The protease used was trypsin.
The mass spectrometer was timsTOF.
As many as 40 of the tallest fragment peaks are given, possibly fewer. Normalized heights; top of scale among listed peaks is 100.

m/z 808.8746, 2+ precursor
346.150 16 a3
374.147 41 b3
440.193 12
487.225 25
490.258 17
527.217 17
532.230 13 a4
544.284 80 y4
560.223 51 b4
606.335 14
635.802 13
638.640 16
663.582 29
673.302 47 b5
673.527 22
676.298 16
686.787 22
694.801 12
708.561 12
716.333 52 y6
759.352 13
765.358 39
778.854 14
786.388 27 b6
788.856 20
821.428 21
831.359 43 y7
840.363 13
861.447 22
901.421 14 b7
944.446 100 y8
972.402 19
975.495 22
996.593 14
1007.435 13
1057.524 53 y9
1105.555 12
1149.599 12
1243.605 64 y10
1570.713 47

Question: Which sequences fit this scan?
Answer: C[+57.0215]NVWILDGDPYHK - 0.99

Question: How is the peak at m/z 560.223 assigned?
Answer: The signal at m/z 560.223 is annotated b4: the first 4 residues (CNVW), charge 1+.

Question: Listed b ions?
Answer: b3, b4, b5, b6 and b7.

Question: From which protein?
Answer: Dynein light intermediate chain (DYNC1LI1, A0AAA9T781), residues 117 to 129.

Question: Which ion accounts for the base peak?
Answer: At m/z 944.446: y8, corresponding to the last 8 residues (LDGDPYHK), charge 1+.